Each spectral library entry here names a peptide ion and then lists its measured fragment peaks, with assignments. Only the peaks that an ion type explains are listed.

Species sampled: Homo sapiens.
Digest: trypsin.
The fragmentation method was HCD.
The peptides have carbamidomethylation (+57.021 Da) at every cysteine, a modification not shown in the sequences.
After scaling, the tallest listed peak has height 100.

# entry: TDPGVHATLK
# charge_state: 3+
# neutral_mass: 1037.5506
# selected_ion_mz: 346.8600
ProductMz,Relative,ion
110.072,59,H immonium
129.103,100,y1-H2O
130.087,62,y1-NH3
147.113,82,y1
189.087,43,a2
217.082,30,b2
260.197,10,y2
274.833,10,y8+++
285.174,9,y5++
294.156,10,internal GVH
361.245,9,y3
363.218,15,y7++
365.191,8,internal GVHA
391.208,10,internal PGVH
411.746,43,y8++
563.295,8,internal PGVHAT
569.341,15,y5
725.432,20,y7
END
Certainty: 0.99

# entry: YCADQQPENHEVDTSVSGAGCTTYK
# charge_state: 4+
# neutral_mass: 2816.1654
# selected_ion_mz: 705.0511
ProductMz,Relative,ion
101.072,18,Q immonium
110.072,5,H immonium
117.066,5,internal SG-CO
129.066,12,internal GA
129.103,16,y1-H2O
130.087,10,y1-NH3
133.043,11,C(cam) immonium
136.076,55,Y immonium
145.062,22,internal SG
147.113,22,y1
159.113,10,internal SV-CO
187.109,12,internal SV
216.098,11,internal SGA
310.177,10,y2
324.102,37,b2
347.102,10,internal CAD
400.685,12,y7++
411.226,13,y3
472.713,22,y9++
510.168,20,b4
512.272,6,y4
729.326,100,y6
736.301,15,b12++
766.284,14,b6
800.363,34,y7
835.331,16,b14-H2O++
844.341,5,b14++
857.383,64,y8
878.846,17,b15-H2O++
879.352,21,b15-H2O++ M+1
944.417,95,y9
END
Certainty: 0.99

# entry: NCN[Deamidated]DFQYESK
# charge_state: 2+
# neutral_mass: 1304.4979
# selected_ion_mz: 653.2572
ProductMz,Relative,ion
101.071,8,Q immonium
120.080,38,F immonium
129.102,57,y1-H2O
130.086,12,y1-NH3
133.043,30,C(cam) immonium
136.075,24,Y immonium
147.112,36,y1
216.133,6,y2-H2O
234.143,52,y2
247.085,11,a2
258.054,7,b2-NH3
275.080,27,b2
276.133,6,internal FQ
292.126,5,internal QY
345.174,27,y3-H2O
363.188,24,y3
526.252,66,y4
596.233,23,y9++
637.279,9,y5-NH3
801.378,45,y6
916.406,22,y7
1031.430,100,y8
END
Certainty: 0.99

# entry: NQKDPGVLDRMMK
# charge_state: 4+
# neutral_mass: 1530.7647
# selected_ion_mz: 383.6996
ProductMz,Relative,ion
104.053,6,M immonium
129.103,62,y1-H2O
130.087,34,y1-NH3
147.113,39,y1
155.082,12,internal PG
226.081,5,b2-NH3
243.109,5,b2
244.129,5,internal KD
254.150,6,internal PGV
265.140,5,y6+++
270.109,12,internal DPG
278.151,6,y2
283.152,11,y4++
340.665,19,y5++
349.522,20,y9+++
397.208,100,y6++
446.743,32,y7++
469.205,11,b4-NH3
475.254,37,y8++
486.233,12,b4
523.781,37,y9++
565.301,9,y4
619.304,6,b11-NH3++
680.325,22,y5
775.393,7,y6-H2O
793.409,29,y6
949.493,6,y8
END
Certainty: 0.99

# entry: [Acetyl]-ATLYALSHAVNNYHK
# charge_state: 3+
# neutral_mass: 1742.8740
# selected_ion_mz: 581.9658
ProductMz,Relative,ion
110.071,100,H immonium
129.102,27,y1-H2O
130.086,13,y1-NH3
136.075,77,Y immonium
147.112,19,y1
187.107,77,a2
187.144,32,internal TL-CO
197.092,99,b2-H2O
197.126,8,internal TL-H2O
207.111,16,internal YA-CO
215.102,66,b2
215.138,14,internal TL
225.097,17,internal SH
235.107,14,internal YA
266.161,14,y2-H2O
277.155,12,internal LY
284.171,40,y2
310.175,31,b3-H2O
328.187,8,b3
338.182,9,internal LSH
348.190,31,internal LYA
491.745,31,y8++
535.262,29,y9++
591.802,31,y10++
618.816,10,y11-NH3++
627.320,58,y11++
675.313,19,y5
699.841,13,y12-H2O++
708.854,87,y12++
756.883,10,y13-NH3++
765.396,61,y13++
774.389,26,y6
845.424,55,y7
982.478,35,y8
1069.514,37,y9
1182.612,9,y10
1253.632,9,y11
END
Certainty: 0.99